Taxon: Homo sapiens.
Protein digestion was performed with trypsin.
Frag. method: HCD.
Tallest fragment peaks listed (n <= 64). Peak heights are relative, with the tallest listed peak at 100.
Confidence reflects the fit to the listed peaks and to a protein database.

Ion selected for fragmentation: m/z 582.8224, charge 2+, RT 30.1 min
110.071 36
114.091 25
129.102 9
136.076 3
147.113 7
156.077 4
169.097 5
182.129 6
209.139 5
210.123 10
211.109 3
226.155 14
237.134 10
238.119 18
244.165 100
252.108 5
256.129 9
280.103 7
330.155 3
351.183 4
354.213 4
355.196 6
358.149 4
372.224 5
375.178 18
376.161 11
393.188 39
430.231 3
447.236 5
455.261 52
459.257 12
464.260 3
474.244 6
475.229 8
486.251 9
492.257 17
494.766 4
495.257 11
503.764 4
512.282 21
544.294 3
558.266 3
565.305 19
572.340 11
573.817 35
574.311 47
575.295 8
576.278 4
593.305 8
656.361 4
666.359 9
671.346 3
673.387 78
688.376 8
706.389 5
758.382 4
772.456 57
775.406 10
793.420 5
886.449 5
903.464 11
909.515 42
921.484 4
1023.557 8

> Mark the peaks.
  147.11 y1
  244.17 y2
  372.22 y3
  459.26 y4
  572.34 y5
  673.39 y6
  772.46 y7
  909.52 y8
  455.26 y8(2+)
  1023.56 y9
  512.28 y9(2+)
  256.13 b2
  393.19 b3
  492.26 b4
  593.31 b5
  706.39 b6
  793.42 b7
  921.48 b8
  129.10 y1-18
  226.16 y2-18
  354.21 y3-18
  355.20 y3-17
  656.36 y6-17
  503.76 y9-17(2+)
  238.12 b2-18
  375.18 b3-18
  376.16 b3-17
  474.24 b4-18
  475.23 b4-17
  575.30 b5-18
  576.28 b5-17
  688.38 b6-18
  775.41 b7-18
  903.46 b8-18
  114.09 a1
  464.26 a4
  573.82 prec-18(2+)
  574.31 prec-17(2+)
  209.14 internal HV-28
  237.13 internal HV
  252.11 internal NH
  430.23 internal TLSQ
  110.07 imm(H)

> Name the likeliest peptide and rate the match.
[Acetyl]-VNHVTLSQPK (confident, 99%)

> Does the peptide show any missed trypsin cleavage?
None.

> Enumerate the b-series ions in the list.
b2, b3, b4, b5, b6, b7 and b8.

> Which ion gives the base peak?
m/z: 244.165 | Ion: y2 | Description: the last 2 residues (PK), charge 1+

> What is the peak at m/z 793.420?
The m/z 793.420 peak is b7, meaning the first 7 residues (VNHVTLS), charge 1+.